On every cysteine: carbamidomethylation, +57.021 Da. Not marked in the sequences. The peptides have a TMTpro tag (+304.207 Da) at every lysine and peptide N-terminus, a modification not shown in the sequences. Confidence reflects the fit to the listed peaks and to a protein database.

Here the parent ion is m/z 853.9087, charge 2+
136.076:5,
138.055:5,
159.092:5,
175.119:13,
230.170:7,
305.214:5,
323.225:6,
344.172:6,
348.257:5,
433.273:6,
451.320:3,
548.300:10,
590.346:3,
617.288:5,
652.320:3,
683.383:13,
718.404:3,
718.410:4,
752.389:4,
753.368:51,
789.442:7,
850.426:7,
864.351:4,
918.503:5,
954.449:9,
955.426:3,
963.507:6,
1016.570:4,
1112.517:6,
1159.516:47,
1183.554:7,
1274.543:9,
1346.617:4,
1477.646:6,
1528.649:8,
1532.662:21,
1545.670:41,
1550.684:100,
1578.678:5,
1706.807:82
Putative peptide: QDGFSDTGAYWR, very high, 99%
Mods: only the fixed ones
Molecular formula: C70[13C]7H108N18[15N]2O24
Calculated mass: 1705.8021 Da
Error: +0.4 ppm
Share of listed intensity explained: 51%
Bonds covered: 9 of 11
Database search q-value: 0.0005
Marked peaks:
precursor 1706.807
y6 753.368
y10 1159.516
y1 175.119
b2 548.300
b6 954.449
y11 1274.543
b9 1183.554
b8 1112.517
b1 433.273
y2-NH3 344.172
immonium W 159.092
immonium Y 136.076
tag ion 305.214
b10 1346.617
b4 752.389
y8 955.426
y5 652.320

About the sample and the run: Organism(s): Rattus norvegicus. Recorded for this sample: material: hippocampus; time: aged (70 weeks old at start); tmt mix: ethanol gavage and water gavage rats; fraction: 19. Protein digestion was performed with trypsin. Mass spectrometer: Q Exactive HF.